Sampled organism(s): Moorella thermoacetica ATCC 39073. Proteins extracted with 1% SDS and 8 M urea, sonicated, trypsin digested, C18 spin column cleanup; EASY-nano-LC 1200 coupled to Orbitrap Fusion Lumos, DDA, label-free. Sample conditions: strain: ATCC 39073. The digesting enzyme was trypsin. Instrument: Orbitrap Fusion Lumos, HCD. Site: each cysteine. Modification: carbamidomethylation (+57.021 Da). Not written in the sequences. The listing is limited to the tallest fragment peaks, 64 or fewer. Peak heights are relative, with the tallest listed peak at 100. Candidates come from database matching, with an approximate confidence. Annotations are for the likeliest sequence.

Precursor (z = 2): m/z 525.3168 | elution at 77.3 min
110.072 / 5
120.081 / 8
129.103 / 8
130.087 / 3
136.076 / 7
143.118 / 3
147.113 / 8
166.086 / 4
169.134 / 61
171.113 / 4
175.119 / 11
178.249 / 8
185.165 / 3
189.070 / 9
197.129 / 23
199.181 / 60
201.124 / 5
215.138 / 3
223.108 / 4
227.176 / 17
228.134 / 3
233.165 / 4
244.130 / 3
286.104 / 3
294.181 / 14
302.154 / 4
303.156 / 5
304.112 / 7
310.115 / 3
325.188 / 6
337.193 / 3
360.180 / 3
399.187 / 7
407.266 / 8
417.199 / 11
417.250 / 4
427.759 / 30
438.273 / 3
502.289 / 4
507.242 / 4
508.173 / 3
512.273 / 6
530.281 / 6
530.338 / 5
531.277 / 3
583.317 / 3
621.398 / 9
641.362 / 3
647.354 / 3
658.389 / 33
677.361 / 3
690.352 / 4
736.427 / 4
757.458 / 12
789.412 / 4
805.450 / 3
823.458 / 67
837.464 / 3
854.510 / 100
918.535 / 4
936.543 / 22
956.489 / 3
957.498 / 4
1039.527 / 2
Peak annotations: y1 at 147.11; y2 at 294.18; y3 at 407.27; y5 at 621.40; y6 at 736.43; y7 at 823.46; y8 at 936.54; b2 at 227.18; b5 at 530.28; y1-18 at 129.10; y1-17 at 130.09; y7-18 at 805.45; y8-18 at 918.54; b5-18 at 512.27; a2 at 199.18; a5 at 502.29; internal SDT-18 at 286.10; internal SDT at 304.11; internal LSDT at 417.20; imm(F) at 120.08
Best hit: ILSDTLLFK
Probability: 99%
Next best: none
Molecular formula: C50H84N10O14
Cleavages seen: 8 of 8